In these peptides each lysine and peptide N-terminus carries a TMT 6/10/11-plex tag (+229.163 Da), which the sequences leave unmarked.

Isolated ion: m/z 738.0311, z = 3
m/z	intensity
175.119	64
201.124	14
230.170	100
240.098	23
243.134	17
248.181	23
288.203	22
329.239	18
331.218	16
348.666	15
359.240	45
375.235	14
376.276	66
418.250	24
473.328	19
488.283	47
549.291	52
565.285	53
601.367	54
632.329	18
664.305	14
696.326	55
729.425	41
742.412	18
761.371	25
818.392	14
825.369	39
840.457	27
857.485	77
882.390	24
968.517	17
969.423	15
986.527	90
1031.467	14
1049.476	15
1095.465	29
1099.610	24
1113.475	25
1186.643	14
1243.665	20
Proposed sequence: TSMM[Oxidation]EGSGSLEQQLEALR - toss-up; TSM[Oxidation]MEGSGSLEQQLEALR - toss-up
Protein: Spectrin alpha chain (alpha-Spec, P13395); Position in protein: 2174-2191; Taxon: Drosophila melanogaster; Neutral mass: 2211.071 Da
Peak identities for the leading candidate: 175.119 = y1, 201.124 = int(SL), 230.170 = cleaved tag, 243.134 = int(LE), 288.203 = y2, 331.218 = b1, 359.240 = y3, 418.250 = b2, 488.283 = y4, 549.291 = b3, 601.367 = y5, 632.329 = b4-CH4SO, 696.326 = b4, 729.425 = y6, 761.371 = b5-CH4SO, 818.392 = b6-CH4SO, 825.369 = b5, 840.457 = y7-NH3, 857.485 = y7, 882.390 = b6, 968.517 = y8-H2O, 969.423 = b7, 986.527 = y8, 1049.476 = b9-CH4SO, 1095.465 = b9-H2O, 1099.610 = y9, 1113.475 = b9, 1186.643 = y10, 1243.665 = y11

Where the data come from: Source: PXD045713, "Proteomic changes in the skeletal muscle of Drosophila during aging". Species: Drosophila melanogaster. Recorded for this sample: run type: fraction series; strain: w1118; material: thorax (skeletal muscle), male; mixed conditions: age 1 week and 8 weeks; fraction: 15. Enzyme used for proteolysis: trypsin. Instrument = Orbitrap Fusion; fragmentation = HCD.